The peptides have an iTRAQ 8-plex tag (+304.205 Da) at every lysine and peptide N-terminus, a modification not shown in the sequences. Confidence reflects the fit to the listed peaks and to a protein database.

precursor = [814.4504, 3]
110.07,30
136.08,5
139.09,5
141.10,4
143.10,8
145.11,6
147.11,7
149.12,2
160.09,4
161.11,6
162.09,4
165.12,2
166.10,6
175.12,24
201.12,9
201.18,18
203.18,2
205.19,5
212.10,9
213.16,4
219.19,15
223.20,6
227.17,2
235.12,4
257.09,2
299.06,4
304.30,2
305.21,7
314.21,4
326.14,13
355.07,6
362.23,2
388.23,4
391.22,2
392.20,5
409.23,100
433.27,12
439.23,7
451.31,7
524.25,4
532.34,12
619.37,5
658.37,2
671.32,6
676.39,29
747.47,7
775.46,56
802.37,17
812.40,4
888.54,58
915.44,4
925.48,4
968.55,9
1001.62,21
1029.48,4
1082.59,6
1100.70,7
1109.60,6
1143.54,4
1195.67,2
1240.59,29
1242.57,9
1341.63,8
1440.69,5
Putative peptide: GAVSGVLLVTPNNIMFDPHR (0.99)
Precursor error: +3.7 ppm
Cleavages seen: 18 of 19
Residues whose order the peaks leave open: P18-H19
Peaks accounted for:
  110.07 imm H
  175.12 y1
  201.12 int(VT)
  212.10 int(PN)
  213.16 int(VL)
  227.17 int(LL)
  235.12 int(PH)
  314.21 int(LVT)
  326.14 int(PNN)
  362.23 b1
  391.22 y3-H2O
  392.20 y3-NH3
  409.23 y3
  433.27 b2
  524.25 y4
  532.34 b3
  619.37 b4
  658.37 b5-H2O
  671.32 y5
  676.39 b5
  747.47 a6
  775.46 b6
  802.37 y6
  888.54 b7
  915.44 y7
  1001.62 b8
  1029.48 y8
  1100.70 b9
  1143.54 y9
  1240.59 y10
  1341.63 y11
  1440.69 y12
Apparently also in the isolation window: SYQELIAHLNPISQPLASR (3+, m/z 814.45): b4 812.40, b5 925.48, y9 968.55, y10 1082.59, y11 1195.67

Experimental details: In terms of species, the sample is from Acanthochromis polyacanthus. Experimental condition: material: whole brain; time: juvenile, 5 weeks old; extract: protein, tryptic peptides, SCX fractionated; mixed channels: control and elevated CO2 (short-term, long-term, inter-generational) for sensitive and tolerant parental phenotypes. Protease for the digest: trypsin. What were the spectra measured on? Q Exactive HF.